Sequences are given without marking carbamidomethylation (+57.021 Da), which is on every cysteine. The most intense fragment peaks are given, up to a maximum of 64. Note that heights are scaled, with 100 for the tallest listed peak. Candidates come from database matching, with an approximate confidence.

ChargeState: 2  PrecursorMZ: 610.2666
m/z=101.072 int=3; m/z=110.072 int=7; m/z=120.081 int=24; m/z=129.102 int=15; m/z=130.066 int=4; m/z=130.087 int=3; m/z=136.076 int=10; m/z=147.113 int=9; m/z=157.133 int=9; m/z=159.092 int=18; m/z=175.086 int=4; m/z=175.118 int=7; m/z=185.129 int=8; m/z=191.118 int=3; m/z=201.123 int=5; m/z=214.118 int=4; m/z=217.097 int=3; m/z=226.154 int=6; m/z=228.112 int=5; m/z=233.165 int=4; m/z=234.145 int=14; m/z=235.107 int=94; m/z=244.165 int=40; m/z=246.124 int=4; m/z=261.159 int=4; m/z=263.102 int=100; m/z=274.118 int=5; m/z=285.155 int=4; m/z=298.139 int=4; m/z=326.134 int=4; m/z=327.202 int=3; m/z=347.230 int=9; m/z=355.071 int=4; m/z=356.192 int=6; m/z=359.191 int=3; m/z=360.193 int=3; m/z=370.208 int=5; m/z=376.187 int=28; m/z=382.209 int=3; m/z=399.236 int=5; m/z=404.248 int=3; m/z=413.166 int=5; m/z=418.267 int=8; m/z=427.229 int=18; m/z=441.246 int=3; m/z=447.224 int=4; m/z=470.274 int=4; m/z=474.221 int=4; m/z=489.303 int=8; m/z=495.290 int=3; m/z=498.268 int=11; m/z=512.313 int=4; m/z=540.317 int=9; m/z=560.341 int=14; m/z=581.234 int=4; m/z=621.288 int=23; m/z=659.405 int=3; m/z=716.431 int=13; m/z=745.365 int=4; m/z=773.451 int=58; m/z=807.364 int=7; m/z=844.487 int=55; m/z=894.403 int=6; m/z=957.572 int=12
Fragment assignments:
147.113 y1 +K
244.165 y2 +P
359.191 y3 +D
474.221 y4 +D
621.288 y5 +F
807.364 y6 +W
894.403 y7 +S
326.134 b3 +[Gln->pyro-Glu]-QDV
413.166 b4 +S
129.102 y1-H2O
130.087 y1-NH3
226.154 y2-H2O
581.234 b5-H2O
298.139 a3
101.072 Q immonium
120.081 F immonium
159.092 W immonium
Top hit: [Gln->pyro-Glu]-QDVSWFDDPK (high)
Molecular formula: C56H74N12O19
Calculated mass: 1218.5193 Da
Precursor error: -0.5 ppm
Explained intensity: 23%
Cleavages seen: 7 of 9
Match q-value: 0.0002
Species: Mus musculus

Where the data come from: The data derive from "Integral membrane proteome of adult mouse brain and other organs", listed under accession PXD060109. Biological source: Mus musculus. Sample conditions: genotype: wild type; material: intestine; extract: integral membrane fraction (carbonate-extracted); time: adult. Proteins were digested with trypsin.